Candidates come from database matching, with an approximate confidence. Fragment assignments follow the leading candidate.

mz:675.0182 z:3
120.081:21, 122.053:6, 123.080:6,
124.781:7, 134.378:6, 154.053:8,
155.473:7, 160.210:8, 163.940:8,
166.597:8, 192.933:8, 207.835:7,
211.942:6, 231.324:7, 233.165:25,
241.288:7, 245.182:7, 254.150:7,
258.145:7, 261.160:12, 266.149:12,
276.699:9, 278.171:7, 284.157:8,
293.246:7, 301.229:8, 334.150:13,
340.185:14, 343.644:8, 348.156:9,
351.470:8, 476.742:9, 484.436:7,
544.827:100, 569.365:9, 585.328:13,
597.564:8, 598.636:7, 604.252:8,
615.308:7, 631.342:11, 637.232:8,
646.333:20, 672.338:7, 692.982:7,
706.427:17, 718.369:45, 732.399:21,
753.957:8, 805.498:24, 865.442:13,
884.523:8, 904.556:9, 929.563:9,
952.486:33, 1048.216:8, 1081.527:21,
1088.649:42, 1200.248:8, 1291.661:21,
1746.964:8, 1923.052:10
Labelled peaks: 631.342 -> y5 | 718.369 -> y6 +S | 865.442 -> y7 +F | 952.486 -> y8 +S | 476.742 -> y8++ | 1081.527 -> y9 +E | 1291.661 -> y11 +PL | 646.333 -> y11++ | 585.328 -> b6 | 732.399 -> b7 +F | 254.150 -> b3-H2O | 348.156 -> int EAF | 120.081 -> F immonium
Candidate: VTAIEAFPLESFSQENIK
Probability: 90%
Runners-up: none
Modified residues: none; Chemical formula: C92H143N21O30; Theoretical neutral mass: 2022.0310 Da; Intensity explained: 30%; Bond coverage: 7 of 17; From protein: ATP synthase subunit delta, mitochondrial (ATP16, Q12165); Residues: 107-124; Protein's organism: Saccharomyces cerevisiae; Measured neutral mass: 2022.033 Da; Cleavage: one end was not made by the enzyme; Order not shown by the fragments: V1-A6, P8-L9, Q14-K18

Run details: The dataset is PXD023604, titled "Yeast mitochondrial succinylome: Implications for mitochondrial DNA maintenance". This sample is of Saccharomyces cerevisiae origin. Sample conditions: material: mitochondria (mitoplasts); genotype: wild type; extract: anti-succinyllysine enrichment. The sample was digested using trypsin. Recorded with HCD fragmentation (instrument: LTQ Orbitrap Elite).